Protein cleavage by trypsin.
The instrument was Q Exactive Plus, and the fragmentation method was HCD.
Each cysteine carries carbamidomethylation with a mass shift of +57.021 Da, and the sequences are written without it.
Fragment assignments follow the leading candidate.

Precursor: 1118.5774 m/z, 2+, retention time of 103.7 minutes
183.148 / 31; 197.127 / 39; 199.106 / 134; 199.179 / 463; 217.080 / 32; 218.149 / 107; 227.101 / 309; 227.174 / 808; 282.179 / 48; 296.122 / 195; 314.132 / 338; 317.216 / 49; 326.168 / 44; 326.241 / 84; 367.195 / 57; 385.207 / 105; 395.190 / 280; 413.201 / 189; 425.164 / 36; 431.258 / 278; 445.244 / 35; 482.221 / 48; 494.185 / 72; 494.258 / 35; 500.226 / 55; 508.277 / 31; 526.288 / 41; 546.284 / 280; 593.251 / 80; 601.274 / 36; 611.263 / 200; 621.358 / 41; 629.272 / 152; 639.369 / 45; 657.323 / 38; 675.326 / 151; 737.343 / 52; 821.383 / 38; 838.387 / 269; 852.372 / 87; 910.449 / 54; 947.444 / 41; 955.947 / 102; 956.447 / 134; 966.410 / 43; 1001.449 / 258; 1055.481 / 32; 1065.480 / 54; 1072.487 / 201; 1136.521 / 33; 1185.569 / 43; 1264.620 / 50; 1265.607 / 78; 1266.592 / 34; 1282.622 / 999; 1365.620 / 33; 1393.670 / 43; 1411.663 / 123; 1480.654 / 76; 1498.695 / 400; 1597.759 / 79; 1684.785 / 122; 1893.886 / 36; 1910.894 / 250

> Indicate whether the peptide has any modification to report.
Yes, the peptide carries deamidation on N16.

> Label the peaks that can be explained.
218.149 [y2], 317.216 [y3], 431.258 [y4], 546.284 [y5], 675.326 [y6], 838.387 [y7], 1001.449 [y8], 1072.487 [y9], 1185.569 [y10], 1282.622 [y11], 1411.663 [y12], 1498.695 [y13], 1597.759 [y14], 1684.785 [y15], 1910.894 [y17], 955.947 [y17^2], 227.174 [b2], 326.241 [b3], 639.369 [b6], 1264.620 [y11-H2O], 1265.607 [y11-NH3], 621.358 [b6-H2O], 199.179 [a2], 197.127 [internal-VP], 199.106 [internal-PE-CO], 217.080 [internal-ES], 227.101 [internal-PE], 282.179 [internal-PLA], 296.122 [internal-PES-H2O], 314.132 [internal-PES], 326.168 [internal-VPE], 413.201 [internal-VPES], 445.244 [internal-PLAY], 629.272 [internal-PESVSE], 737.343 [internal-PLAYYE], 956.447 [y17^2 isotope]

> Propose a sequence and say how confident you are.
IIVPESVSEPLAYYEN(deam)NVAK
Assignment confidence: very likely

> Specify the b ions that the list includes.
b2, b3 and b6.

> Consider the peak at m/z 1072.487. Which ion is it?
m/z: 1072.487 | Ion: y9 | Description: the last 9 residues (AYYENNVAK), charge 1+

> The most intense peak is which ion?
You are looking at y11 at m/z 1282.622, which corresponds to the last 11 residues (PLAYYENNVAK), charge 1+.

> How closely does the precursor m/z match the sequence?
Calc. m/z 1118.5728, error +4.1 ppm.